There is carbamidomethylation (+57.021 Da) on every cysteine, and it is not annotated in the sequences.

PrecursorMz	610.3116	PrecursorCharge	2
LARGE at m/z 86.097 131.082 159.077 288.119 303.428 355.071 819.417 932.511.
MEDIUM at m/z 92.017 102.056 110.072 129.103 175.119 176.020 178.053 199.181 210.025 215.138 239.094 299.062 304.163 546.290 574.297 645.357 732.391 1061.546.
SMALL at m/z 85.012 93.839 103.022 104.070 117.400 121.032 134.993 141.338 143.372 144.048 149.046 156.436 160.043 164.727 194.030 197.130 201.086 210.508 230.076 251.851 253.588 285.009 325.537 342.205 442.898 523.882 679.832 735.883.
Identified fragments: 175.119 y(1)+ +R, 304.163 y(2)+ +E, 546.290 y(4)+ +LE, 645.357 y(5)+ +V, 732.391 y(6)+ +S, 819.417 y(7)+ +S, 932.511 y(8)+ +I, 1061.546 y(9)+ +E, 159.077 b(2)+ +SA, 288.119 b(3)+ +E, 131.082 a(2)+, 201.086 internal AE, 342.205 internal VLE, 86.097 Imm-L/I, 102.056 Imm-E
Top hit: SAEISSVLEER
Confidence in the match: 99%
Other candidates: none
Explained intensity: 56% | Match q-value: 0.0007 | Protein: ATP synthase subunit alpha (Dvir\GJ22050, B4LIV0) | Species: Drosophila virilis | Measured neutral mass: 1218.609 Da | Order not fixed by the main ion series: S1-A2, L8-E9

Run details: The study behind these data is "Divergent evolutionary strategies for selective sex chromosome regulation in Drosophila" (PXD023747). Species sampled: Drosophila virilis. Experimental condition: treatment: FLAG pull-down of MSL2vir-FLAG; extract: anti-FLAG affinity purification, on-bead tryptic digest. Digestion: trypsin. MS/MS on Q Exactive HF, fragmentation by HCD.